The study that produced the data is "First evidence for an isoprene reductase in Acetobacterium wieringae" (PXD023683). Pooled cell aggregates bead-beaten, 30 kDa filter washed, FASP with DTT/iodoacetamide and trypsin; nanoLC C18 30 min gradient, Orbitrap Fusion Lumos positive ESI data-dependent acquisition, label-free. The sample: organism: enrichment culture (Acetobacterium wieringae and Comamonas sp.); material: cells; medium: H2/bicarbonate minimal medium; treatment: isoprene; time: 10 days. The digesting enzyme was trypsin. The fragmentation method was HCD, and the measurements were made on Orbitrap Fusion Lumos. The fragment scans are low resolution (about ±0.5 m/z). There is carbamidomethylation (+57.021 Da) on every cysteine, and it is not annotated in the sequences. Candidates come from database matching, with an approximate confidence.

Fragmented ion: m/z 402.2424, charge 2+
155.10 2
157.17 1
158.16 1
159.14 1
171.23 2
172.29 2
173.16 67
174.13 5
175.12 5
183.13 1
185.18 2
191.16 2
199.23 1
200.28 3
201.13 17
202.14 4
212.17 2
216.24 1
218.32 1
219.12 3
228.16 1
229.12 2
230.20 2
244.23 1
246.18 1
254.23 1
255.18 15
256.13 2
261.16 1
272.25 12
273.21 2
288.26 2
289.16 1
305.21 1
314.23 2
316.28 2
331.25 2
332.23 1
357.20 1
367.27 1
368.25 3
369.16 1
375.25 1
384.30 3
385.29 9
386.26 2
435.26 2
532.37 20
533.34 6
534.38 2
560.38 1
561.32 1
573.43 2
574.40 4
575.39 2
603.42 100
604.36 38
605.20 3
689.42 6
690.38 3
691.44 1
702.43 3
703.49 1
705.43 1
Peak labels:
175.12  y1 +R
385.29  y3 +LP
603.42  y5 +AF
702.43  y6 +V
201.13  b2 +TV
368.25  y3-NH3
173.16  a2
255.18  y2-NH3 or b3-NH3
272.25  y2 or b3
532.37  y4 or b5
386.26  y3 M+1
604.36  y5 M+1
703.49  y6 M+1
Candidates:
- TVAFLPR (0.99)
PTMs: none
Matched intensity: 74%
Bond coverage: 4 of 6
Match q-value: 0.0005
Precursor neutral mass: 802.470 Da
Order taken from the database: A3-F4, L5-P6